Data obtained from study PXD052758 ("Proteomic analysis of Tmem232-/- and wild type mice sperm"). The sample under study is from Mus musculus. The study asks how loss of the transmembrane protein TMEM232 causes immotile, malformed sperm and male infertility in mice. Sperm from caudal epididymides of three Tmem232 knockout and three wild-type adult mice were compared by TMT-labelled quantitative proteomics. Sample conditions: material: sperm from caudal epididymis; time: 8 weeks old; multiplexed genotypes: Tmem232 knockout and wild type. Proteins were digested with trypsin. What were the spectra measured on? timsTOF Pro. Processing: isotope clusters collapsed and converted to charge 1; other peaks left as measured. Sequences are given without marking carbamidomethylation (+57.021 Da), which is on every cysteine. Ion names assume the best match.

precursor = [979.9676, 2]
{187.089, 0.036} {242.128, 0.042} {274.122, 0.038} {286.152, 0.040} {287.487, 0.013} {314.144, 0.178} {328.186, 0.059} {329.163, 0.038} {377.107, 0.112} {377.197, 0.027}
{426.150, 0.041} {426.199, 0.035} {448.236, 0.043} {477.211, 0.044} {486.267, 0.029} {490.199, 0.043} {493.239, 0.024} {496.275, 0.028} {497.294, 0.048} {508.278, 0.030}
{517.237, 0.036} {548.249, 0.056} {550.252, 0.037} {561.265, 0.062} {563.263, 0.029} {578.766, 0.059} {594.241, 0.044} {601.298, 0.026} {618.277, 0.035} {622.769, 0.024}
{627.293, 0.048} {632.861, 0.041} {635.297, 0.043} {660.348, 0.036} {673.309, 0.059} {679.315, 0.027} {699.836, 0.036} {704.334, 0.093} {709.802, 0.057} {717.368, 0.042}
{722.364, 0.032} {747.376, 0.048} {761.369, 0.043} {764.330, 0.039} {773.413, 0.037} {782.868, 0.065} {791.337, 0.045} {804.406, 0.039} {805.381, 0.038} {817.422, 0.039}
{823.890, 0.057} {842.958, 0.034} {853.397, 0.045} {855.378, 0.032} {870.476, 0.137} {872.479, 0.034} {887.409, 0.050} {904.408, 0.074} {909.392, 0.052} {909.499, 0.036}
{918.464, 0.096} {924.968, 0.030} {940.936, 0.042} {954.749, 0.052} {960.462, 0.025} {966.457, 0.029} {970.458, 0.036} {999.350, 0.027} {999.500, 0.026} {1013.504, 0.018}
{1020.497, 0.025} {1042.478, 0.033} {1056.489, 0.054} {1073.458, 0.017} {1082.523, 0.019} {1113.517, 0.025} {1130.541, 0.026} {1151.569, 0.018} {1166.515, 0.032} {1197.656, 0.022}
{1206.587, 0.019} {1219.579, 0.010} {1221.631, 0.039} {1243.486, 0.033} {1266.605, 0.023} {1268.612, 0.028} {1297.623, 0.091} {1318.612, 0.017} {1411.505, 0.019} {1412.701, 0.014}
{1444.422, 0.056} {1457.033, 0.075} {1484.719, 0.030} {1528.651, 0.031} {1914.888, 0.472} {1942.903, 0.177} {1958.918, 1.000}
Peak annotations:
377.197 y3 +ETK
448.236 y4 +A
563.263 y5 +D
804.406 y7 +LQ
918.464 y8 +N
1297.623 y11 +EIH
314.144 b2 +(+26.02)-TW
477.211 b3 +Y
548.249 b4 +A
791.337 b6 +NE
904.408 b7 +I
1268.612 b10 +HNL
673.309 y6-H2O
1151.569 y10-NH3
887.409 b7-NH3
782.868 b13-H2O++
286.152 a2
1958.918 parent
Candidate: (+26.02)-TWYANEIHNLQDAETK (90%)
Mods: an acetaldehyde adduct on the N-terminus
Monoisotopic mass: 1957.9170 Da
Explained intensity: 35%
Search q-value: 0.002
Neutral mass: 1957.921 Da
Order not shown by the fragments: T1-W2, E14-K16